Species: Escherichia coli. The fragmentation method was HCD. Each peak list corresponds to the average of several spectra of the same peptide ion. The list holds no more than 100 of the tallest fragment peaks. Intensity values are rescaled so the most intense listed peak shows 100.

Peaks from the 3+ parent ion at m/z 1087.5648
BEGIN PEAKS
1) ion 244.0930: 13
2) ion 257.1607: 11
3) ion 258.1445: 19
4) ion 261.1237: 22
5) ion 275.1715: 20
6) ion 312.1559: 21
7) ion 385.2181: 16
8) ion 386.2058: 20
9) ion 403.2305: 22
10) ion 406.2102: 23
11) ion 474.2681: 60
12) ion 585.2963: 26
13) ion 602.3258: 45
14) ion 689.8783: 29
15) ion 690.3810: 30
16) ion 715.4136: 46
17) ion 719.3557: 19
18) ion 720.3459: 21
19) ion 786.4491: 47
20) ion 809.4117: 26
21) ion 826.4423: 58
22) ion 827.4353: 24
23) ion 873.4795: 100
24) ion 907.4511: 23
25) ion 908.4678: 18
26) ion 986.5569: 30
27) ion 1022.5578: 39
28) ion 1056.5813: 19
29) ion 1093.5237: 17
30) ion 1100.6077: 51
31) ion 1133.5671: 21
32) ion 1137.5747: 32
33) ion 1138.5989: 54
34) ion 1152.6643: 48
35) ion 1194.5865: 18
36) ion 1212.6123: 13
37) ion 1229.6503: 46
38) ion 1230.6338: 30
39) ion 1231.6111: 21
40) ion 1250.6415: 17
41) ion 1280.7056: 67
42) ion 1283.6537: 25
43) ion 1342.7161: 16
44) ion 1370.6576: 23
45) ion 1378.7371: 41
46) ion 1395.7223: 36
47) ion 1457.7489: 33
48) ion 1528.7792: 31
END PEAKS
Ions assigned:
873.4795: y8
474.2681: y4
826.4423: b7
1100.6077: y10
786.4491: y7
1229.6503: y11
715.4136: y6
602.3258: y5
1022.5578: b9
1457.7489: y13
1137.5747: b10
1528.7792: y14
1230.6338: y11 iso1
986.5569: y9
585.2963: y5-NH3
809.4117: b7-NH3
827.4353: b7 iso1
403.2305: y3
312.1559: int. PVD
275.1715: y2
386.2058: y3-NH3
258.1445: y2-NH3
1342.7161: y12
385.2181: y7-NH3++
1212.6123: y11-NH3
244.0930: int. EN
257.1607: y2-H2O
Likeliest peptide: KVQLDNQPVDFTSFLADLENLSALQAQQK (confident, 99%)
Modified residues: none
Chemical formula: C144H230N38O48
Explained intensity: 60%
Protein match: Aerobic respiration control sensor protein ArcB (arcB, P0AEC3)
Location: 348-376